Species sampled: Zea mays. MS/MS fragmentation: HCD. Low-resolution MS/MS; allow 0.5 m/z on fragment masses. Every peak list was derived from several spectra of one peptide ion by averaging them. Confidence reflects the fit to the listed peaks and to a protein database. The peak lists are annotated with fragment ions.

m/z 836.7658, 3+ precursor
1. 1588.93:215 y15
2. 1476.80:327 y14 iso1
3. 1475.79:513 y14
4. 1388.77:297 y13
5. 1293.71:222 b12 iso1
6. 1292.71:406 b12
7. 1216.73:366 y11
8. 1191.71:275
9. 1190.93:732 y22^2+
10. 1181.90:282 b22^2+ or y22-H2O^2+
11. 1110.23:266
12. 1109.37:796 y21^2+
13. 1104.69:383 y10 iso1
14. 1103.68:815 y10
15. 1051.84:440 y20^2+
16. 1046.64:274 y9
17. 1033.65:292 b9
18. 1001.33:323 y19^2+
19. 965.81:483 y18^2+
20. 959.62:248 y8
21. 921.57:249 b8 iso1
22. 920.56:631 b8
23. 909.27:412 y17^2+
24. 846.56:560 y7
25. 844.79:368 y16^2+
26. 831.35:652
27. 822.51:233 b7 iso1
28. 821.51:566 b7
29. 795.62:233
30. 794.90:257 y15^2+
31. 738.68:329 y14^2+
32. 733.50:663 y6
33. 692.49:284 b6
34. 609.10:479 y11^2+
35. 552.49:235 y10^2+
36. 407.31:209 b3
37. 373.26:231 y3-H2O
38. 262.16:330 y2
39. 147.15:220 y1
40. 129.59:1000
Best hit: KYDTALEVLSGDLGSLLGREEDK
How sure: near certain
Mods: none
Elemental formula: C108H178N28O40
Explained intensity: 85%
Cleavages seen: 18 of 22
Residues the ladder does not order: G11-D12, G18-E21